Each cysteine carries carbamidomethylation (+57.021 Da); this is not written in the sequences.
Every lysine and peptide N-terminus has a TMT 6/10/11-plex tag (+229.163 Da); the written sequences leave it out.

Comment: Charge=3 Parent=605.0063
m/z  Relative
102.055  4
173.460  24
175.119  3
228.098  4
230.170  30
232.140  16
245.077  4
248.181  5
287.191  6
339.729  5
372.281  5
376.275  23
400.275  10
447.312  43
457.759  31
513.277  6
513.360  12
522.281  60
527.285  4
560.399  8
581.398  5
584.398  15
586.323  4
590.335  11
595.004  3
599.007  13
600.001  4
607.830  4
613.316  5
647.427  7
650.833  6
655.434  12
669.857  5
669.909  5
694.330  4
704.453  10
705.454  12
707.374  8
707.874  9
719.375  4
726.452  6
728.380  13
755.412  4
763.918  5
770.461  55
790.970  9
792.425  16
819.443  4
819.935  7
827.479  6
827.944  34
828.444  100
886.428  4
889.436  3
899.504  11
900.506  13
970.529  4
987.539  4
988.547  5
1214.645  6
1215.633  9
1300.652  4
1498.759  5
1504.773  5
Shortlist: not identified
Measured neutral mass: 1811.997 Da

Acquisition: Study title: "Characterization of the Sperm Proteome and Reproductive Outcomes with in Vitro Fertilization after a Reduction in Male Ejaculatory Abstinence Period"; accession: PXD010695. Sample species: Homo sapiens. Protease used: trypsin. Which instrument and fragmentation? Orbitrap Fusion and HCD.